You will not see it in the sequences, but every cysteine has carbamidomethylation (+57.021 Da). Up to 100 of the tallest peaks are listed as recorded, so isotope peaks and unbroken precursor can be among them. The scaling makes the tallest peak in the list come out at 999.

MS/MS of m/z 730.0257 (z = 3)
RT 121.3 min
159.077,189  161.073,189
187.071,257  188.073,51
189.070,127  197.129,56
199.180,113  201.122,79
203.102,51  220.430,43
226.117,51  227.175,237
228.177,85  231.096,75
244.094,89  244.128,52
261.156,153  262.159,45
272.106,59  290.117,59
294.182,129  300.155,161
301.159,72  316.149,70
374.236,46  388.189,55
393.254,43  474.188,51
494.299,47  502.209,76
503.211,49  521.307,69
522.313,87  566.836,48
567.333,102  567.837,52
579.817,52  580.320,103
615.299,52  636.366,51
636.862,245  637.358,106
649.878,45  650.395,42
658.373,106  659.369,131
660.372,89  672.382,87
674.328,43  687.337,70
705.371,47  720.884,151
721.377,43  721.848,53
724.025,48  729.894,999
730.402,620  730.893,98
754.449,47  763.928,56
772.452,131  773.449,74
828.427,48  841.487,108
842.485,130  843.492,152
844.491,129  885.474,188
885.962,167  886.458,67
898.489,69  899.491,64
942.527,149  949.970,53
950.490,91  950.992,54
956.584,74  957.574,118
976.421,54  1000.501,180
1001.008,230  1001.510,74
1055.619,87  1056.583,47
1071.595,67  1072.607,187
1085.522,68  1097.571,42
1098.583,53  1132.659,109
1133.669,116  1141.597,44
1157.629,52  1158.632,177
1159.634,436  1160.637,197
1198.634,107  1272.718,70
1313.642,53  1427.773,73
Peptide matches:
#1 GMTENEVEDKLTSFITVFK [90%]
PTMs: none
Chemical formula: C97H154N22O33S
Calculated mass: 2187.0769 Da
Share of listed intensity explained: 18%
Cleavages seen: 13 of 18
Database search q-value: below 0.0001
Protein match: Cullin-2 (Cul2, G3HT32)
Position in protein: 405-423
Precursor neutral mass: 2187.055 Da
Peak labels:
a2 161.073
b2 189.070
y3^2 197.129
b3-H2O 272.106
b3 290.117
y2 294.182
y3 393.254
y4 494.299
y11^2 649.878
p-H2O^3 724.025
y6 754.449
y13^2 763.928
y7 841.487
y15^2 885.474
y8 942.527
y17^2 1000.501
y17^2 isotope 1001.008
y17^2 2nd isotope 1001.510
y9 1055.619
y12 1427.773
Likely co-fragmented peptide: DALSDLALHFLNK (2+), giving b2 187.071, y2 261.156, b3 300.155, y4 521.307, b6 615.299, y5 658.373, y7 842.485, y10 1157.629

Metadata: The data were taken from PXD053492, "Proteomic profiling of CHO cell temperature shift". Sample from Cricetulus griseus. The protease here was trypsin. The peptide ions were fragmented by HCD; the mass spectrometer was Orbitrap Eclipse.